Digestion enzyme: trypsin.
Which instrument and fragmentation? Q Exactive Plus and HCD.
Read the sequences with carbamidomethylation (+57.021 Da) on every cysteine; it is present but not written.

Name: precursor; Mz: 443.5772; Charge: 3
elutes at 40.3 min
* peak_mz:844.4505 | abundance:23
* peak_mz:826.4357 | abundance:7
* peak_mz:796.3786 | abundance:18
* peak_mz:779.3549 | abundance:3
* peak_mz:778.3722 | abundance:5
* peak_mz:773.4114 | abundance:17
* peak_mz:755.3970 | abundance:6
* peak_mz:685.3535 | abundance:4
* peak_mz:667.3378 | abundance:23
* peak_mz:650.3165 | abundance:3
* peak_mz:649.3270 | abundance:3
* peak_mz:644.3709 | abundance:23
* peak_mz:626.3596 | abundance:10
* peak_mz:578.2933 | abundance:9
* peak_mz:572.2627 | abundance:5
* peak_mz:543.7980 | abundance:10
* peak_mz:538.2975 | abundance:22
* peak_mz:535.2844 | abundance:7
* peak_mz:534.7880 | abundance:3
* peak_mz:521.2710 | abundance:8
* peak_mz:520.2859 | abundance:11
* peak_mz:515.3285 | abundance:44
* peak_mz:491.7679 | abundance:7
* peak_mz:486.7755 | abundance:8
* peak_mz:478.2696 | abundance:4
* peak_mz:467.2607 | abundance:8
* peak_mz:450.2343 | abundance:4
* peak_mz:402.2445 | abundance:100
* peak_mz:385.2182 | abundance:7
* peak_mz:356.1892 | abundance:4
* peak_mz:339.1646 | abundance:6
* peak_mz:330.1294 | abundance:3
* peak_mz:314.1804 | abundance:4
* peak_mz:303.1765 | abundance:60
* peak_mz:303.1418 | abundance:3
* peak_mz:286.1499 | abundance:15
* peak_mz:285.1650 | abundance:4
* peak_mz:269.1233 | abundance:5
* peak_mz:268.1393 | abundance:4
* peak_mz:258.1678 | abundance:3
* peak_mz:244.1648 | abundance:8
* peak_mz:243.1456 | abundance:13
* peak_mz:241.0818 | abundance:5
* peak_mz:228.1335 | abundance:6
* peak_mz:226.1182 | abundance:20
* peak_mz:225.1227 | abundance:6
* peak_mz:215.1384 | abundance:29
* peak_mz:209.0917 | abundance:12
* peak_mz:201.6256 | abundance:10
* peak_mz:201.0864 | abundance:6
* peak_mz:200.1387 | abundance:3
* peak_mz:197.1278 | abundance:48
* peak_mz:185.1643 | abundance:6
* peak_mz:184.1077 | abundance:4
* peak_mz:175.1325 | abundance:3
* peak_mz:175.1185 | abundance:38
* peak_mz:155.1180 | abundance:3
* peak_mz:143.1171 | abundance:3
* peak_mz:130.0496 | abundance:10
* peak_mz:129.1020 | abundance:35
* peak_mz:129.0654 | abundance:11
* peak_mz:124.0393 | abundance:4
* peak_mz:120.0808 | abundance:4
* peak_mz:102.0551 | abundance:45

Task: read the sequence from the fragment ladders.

A precursor at m/z 443.5772 with charge 3+ means a neutral mass of 1327.710 Da.

Reading the y ions from the C-terminus, with water plus a proton (19.018) as the start:
y1 175.1185: +156.1007 = R
y2 303.1765: +128.0580 = Q
y3 402.2445: +99.0680 = V
y4 515.3285: +113.0840 = L/I
y5 644.3709: +129.0424 = E
y6 773.4114: +129.0405 = E
y7 844.4505: +71.0391 = A
From: last y ion; to: whole peptide (MH+); difference: 484.27 = a stretch of undetermined residues

Partial sequence: <gap 484.27>AEELVQR. Each L may be isoleucine.

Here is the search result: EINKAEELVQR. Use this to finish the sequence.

484.27: EINK, 484.265 by calculation
Calculated mass 1327.710 Da; observed 1327.710 Da.

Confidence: 99%
Fragment annotation: 402.2445 = y3; 303.1765 = y2; 102.0551 = a1; 515.3285 = y4; 175.1185 = y1; 215.1384 = a2; 844.4505 = y7; 644.3709 = y5; 667.3378 = b6-H2O; 538.2975 = b5-H2O; 796.3786 = b7-H2O; 773.4114 = y6; 286.1499 = y2-NH3; 243.1456 = int(NK); 626.3596 = y5-H2O; 201.6256 = y3 2+; 543.7980 = y9 2+; 486.7755 = y8 2+; 467.2607 = b4-H2O; 826.4357 = y7-H2O; 535.2844 = y9-NH3 2+; 385.2182 = y3-NH3; 228.1335 = int(IN); 201.0864 = int(AE); 225.1227 = b2-H2O; 339.1646 = b3-H2O; 755.3970 = y6-H2O; 314.1804 = int(NKA); 685.3535 = b6; 285.1650 = y2-H2O; 200.1387 = int(KA); 534.7880 = y9-H2O 2+; 330.1294 = int(AEE); 258.1678 = y4 2+